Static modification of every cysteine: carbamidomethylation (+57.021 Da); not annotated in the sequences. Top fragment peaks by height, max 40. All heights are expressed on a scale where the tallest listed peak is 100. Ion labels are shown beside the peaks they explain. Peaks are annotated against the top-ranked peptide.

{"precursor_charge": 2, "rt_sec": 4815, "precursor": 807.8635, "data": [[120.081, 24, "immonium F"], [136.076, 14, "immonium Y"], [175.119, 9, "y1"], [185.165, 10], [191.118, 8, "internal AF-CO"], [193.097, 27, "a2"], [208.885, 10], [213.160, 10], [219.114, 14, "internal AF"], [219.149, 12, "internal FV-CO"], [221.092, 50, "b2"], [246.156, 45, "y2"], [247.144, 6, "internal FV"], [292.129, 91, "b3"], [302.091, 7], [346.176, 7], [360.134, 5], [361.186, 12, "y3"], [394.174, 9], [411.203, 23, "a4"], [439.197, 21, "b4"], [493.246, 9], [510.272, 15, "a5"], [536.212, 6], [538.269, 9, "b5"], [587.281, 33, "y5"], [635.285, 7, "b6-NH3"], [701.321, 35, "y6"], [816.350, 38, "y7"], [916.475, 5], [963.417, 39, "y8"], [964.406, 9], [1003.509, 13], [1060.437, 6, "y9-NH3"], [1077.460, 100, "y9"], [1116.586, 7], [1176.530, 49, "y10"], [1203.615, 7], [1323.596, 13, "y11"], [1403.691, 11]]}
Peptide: GYAFVNFDNPEDAR
Reliability: 99%
Close rivals: none in contention
Mods: none; Formula: C72H99N19O24; Theoretical neutral mass: 1613.7110 Da; Precursor mass error: +0.9 ppm; Share of listed intensity explained: 85%; Backbone bonds with an ion: 11 of 13; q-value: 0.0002; Precursor neutral mass: 1613.712 Da

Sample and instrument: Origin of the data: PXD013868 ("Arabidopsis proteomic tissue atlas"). The sample was sourced from Arabidopsis thaliana. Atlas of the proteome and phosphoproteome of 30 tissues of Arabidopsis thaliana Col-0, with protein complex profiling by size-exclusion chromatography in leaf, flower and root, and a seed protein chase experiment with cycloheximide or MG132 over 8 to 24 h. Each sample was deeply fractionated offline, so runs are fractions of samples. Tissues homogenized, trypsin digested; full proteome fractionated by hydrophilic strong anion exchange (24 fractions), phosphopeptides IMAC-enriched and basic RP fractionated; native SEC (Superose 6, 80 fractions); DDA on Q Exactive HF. Conditions of this sample: strain: Columbia-0; genotype: wild type. The enzyme used for digestion was trypsin. Instrument = Q Exactive HF; fragmentation = HCD.